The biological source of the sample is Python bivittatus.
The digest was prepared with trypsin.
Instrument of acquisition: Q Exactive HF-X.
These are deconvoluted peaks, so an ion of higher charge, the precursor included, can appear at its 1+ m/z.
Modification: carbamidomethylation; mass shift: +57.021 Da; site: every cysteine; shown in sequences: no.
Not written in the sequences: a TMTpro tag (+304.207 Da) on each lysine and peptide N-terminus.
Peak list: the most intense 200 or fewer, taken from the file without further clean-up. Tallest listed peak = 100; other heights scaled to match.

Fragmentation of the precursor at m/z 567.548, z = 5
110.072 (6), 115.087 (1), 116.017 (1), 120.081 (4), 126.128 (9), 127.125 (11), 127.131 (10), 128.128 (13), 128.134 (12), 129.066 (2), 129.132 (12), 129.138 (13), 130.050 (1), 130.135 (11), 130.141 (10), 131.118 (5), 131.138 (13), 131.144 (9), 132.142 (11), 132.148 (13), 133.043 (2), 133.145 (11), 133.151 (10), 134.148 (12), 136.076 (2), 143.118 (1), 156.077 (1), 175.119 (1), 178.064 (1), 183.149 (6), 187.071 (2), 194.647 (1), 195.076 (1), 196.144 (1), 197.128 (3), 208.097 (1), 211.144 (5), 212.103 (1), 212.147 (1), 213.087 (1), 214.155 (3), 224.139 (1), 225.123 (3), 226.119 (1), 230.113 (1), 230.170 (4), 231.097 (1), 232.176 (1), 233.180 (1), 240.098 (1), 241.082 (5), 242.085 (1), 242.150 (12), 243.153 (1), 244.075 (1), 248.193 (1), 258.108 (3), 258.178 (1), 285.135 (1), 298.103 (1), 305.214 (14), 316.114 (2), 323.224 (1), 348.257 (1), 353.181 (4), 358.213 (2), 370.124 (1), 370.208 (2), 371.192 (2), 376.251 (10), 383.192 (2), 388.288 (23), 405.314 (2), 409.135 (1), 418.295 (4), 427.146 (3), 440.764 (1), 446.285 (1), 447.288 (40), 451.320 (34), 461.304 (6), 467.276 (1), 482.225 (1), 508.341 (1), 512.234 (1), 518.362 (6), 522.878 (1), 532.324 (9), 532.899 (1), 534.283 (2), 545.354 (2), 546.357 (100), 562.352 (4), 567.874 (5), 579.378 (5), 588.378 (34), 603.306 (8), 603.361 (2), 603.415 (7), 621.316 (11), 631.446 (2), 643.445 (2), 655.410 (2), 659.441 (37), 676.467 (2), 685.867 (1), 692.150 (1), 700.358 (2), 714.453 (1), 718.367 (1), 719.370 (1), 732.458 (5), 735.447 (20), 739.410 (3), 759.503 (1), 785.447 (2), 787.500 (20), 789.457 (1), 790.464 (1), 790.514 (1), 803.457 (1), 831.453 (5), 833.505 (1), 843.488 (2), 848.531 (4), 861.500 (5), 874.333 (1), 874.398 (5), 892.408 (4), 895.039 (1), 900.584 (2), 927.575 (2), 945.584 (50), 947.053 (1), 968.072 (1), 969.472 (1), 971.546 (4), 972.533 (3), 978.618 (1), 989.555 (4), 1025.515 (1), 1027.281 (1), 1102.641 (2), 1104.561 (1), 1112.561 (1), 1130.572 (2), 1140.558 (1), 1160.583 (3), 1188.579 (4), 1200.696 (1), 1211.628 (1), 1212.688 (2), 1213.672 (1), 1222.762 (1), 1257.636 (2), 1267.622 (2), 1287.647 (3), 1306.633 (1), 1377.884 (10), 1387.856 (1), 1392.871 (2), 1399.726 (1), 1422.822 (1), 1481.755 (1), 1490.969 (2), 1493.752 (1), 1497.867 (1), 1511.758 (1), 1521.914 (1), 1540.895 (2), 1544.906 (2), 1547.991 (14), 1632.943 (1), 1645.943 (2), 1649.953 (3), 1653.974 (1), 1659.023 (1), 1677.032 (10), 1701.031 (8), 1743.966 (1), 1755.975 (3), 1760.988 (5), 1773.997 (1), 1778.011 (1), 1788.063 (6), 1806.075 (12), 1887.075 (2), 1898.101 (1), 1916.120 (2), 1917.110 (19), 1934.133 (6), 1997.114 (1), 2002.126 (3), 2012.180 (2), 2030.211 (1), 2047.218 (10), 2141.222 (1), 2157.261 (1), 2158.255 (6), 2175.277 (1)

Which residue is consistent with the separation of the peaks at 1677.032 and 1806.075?
Subtraction gives 129.043, which matches the residue mass of glutamate (E) (129.043).

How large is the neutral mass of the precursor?
2832.704 Da; that is (m/z − 1.00728) times 5.

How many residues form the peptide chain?
The peptide has 17 residues.

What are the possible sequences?
1) AAVIQLQEEGLKPLFHK - 99%

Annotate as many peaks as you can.
546.357 -> b3, 945.584 -> y5, 447.288 -> b2, 659.441 -> b4, 588.378 -> y2, 451.320 -> y1, 787.500 -> b5, 735.447 -> y3, 1917.110 -> y11-NH3, 1547.991 -> y8, 305.214 -> tag ion, 132.148 -> tag reporter, 131.138 -> tag reporter, 129.138 -> tag reporter, 128.128 -> tag reporter, 1806.075 -> y10, 242.150 -> int(IQ), 134.148 -> tag reporter, 128.134 -> tag reporter, 129.132 -> tag reporter, 127.125 -> tag reporter, 133.145 -> tag reporter, 132.142 -> tag reporter, 130.135 -> tag reporter, 2047.218 -> y12, 127.131 -> tag reporter, 1377.884 -> y6, 133.151 -> tag reporter, 376.251 -> b1, 130.141 -> tag reporter, 1677.032 -> y9, 131.144 -> tag reporter, 126.128 -> tag reporter, 603.415 -> int(GLK), 518.362 -> a3, 2158.255 -> y13-NH3, 183.149 -> int(PL-CO), 1934.133 -> y11, 110.072 -> immonium H, 1788.063 -> y10-H2O, 211.144 -> int(PL), 732.458 -> int(EGLK), 848.531 -> y4, 120.081 -> immonium F, 353.181 -> int(LQE-H2O), 258.108 -> int(QE), 214.155 -> int(IQ-CO), 1490.969 -> y7, 900.584 -> b6, 1916.120 -> y11-H2O, 358.213 -> int(PLF), 187.071 -> int(EG), 631.446 -> a4, 370.208 -> int(QLQ), 316.114 -> int(EEG), 643.445 -> int(LKP), 371.192 -> int(LQE), 285.135 -> int(FH), 2157.261 -> y13-H2O, 1659.023 -> y9-H2O, 243.153 -> int(IQ) 13C, 759.503 -> a5, 240.098 -> int(QE-H2O), 348.257 -> a1, 2175.277 -> y13, 230.113 -> int(QE-CO), 790.514 -> int(KPLF), 298.103 -> int(EEG-H2O), 212.147 -> int(PL) 13C

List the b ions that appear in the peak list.
b1, b2, b3, b4, b5 and b6.

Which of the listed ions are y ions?
y1, y2, y3, y4, y5, y6, y7, y8, y9, y10, y11, y12 and y13.

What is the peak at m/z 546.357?
m/z 546.357, ion b3, the first 3 residues (AAV), charge 1+.